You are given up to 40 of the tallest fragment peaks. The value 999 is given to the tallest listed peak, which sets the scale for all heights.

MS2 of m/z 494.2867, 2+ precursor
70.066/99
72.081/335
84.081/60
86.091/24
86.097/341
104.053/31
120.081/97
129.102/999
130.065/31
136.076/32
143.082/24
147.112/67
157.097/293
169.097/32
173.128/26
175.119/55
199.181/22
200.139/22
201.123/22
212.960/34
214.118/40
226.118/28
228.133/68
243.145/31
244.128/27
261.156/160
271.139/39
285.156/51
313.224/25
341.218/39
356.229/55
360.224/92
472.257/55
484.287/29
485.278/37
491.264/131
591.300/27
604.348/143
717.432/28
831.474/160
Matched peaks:
a2	129.102
imm. L/I	86.097
imm. V	72.081
b2	157.097
y8	831.474
y2	261.156
y5	604.348
y4	491.264
y3	360.224
GGI internal	228.133
y1	147.112
imm. K-NH3	84.081
b3	214.118
b4	271.139
GGII internal	341.218
precursor-H2O^2+	485.278
y2-H2O	243.145
imm. M	104.053
y6	717.432
y2-NH3	244.128
Top candidate: GVGGIIMVNK
Confidence: secure, 99%
Alternative assignments: none
Modifications: none; Calculated monoisotopic mass: 986.5583 Da; Error: +0.6 ppm; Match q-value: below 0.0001; Protein: Isoaspartyl peptidase/L-asparaginase (ASRGL1, Q32LE5); Protein positions: 261-270; Order not shown by the fragments: G1-V2

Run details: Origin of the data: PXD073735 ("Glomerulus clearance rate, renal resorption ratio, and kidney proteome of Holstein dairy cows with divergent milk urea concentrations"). Taxonomy: Bos taurus. The sample: strain: German Holstein; material: kidney cortex and medulla; medium: total mixed ration, 15% crude protein. The proteins had been digested by trypsin. Data acquired on Q Exactive HF.